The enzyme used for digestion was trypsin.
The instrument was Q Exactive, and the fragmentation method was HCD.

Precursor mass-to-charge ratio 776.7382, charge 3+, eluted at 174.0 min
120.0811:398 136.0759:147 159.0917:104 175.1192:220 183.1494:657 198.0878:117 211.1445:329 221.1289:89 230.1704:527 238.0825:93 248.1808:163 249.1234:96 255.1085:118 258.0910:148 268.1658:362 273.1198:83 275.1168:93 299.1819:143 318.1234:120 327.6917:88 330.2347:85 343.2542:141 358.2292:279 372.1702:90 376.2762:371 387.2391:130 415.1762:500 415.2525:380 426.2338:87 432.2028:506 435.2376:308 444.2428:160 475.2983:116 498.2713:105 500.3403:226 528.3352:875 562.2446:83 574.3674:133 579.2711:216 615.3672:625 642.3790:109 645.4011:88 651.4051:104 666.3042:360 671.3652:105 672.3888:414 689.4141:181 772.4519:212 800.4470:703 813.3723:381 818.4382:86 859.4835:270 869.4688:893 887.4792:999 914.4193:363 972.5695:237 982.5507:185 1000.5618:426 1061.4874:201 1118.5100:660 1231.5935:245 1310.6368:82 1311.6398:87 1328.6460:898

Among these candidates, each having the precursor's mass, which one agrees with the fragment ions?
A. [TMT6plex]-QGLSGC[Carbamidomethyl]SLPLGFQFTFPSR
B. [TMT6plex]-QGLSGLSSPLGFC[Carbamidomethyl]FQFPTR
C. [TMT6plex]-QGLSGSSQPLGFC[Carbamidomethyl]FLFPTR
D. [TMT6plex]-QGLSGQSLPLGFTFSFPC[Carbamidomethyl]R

D, namely [TMT6plex]-QGLSGQSLPLGFTFSFPC[Carbamidomethyl]R. Tally of matched b and y ions: 6 for A, 6 for B, 6 for C and 18 for D.

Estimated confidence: confident, 99%
Ions assigned: 120.0811 -> F immonium, 175.1192 -> y1+, 183.1494 -> int LP-CO, 211.1445 -> int LP, 221.1289 -> int FT-CO, 230.1704 -> intact tag, 249.1234 -> int FT, 255.1085 -> int SGQ-H2O, 258.0910 -> int PC[Carbamidomethyl], 268.1658 -> int PLG, 273.1198 -> int SGQ, 318.1234 -> y2-NH3+, 330.2347 -> a1+, 358.2292 -> b1+, 415.1762 -> y3-NH3+, 415.2525 -> b2+, 426.2338 -> int QSLP, 432.2028 -> y3+, 500.3403 -> a3+, 528.3352 -> b3+, 562.2446 -> y4-NH3+, 579.2711 -> y4+, 615.3672 -> b4+, 666.3042 -> y5+, 672.3888 -> b5+, 772.4519 -> a6+, 800.4470 -> b6+, 813.3723 -> y6+, 859.4835 -> a7+, 869.4688 -> b7-H2O+, 887.4792 -> b7+, 914.4193 -> y7+, 972.5695 -> a8+, 982.5507 -> b8-H2O+, 1000.5618 -> b8+, 1061.4874 -> y8+, 1118.5100 -> y9+, 1231.5935 -> y10+, 1310.6368 -> y11-H2O+, 1311.6398 -> y11-H2O+ isotope, 1328.6460 -> y11+